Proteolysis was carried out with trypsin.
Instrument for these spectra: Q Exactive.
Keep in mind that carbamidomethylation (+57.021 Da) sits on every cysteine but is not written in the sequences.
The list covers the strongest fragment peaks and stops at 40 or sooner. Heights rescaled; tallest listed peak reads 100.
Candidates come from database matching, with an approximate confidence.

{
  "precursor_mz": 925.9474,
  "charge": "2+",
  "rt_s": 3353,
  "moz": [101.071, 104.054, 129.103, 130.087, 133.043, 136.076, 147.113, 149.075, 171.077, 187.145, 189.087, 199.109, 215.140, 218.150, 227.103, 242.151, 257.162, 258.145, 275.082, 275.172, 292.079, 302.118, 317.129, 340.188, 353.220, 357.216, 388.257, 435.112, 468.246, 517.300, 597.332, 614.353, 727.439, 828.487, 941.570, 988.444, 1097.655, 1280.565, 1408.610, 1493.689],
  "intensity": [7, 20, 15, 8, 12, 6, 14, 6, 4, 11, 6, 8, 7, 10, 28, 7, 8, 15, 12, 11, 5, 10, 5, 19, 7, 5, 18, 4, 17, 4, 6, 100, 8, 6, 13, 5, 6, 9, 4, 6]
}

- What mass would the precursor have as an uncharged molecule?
  1849.880 Da, found by subtracting 1.00728 from the m/z and multiplying the difference by 2.

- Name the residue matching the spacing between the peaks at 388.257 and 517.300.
  Observed difference: 129.043. Matching residue: glutamate (E). Residue mass: 129.043.

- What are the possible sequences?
  STMCNCGVLTIPELQK
Est. probability: 99%

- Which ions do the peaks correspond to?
  614.353: y5 | 227.103: int. PE | 104.054: immonium M | 340.188: int. IPE | 388.257: y3 | 468.246: int. PELQ | 258.145: y2-17 | 129.103: y1-18 | 147.113: y1 | 941.570: y8 | 275.082: int. CN | 133.043: immonium C(cam) | 187.145: int. LT-28 | 275.172: y2 | 302.118: b3-18 | 257.162: y2-18 | 727.439: y6 | 199.109: int. PE-28 | 130.087: y1-17 | 242.151: int. LQ | 215.140: int. LT | 101.071: immonium Q | 828.487: y7 | 189.087: b2 | 597.332: y5-17 | 1097.655: y10 | 317.129: int. CGV | 292.079: int. MC | 517.300: y4 | 435.112: int. CNC | 171.077: b2-18

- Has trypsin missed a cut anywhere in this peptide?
  No site was missed.

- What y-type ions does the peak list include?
  y1, y2, y3, y4, y5, y6, y7, y8 and y10.

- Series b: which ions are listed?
  b2.

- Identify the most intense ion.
  m/z 614.353 is y5: the last 5 residues (PELQK), charge 1+.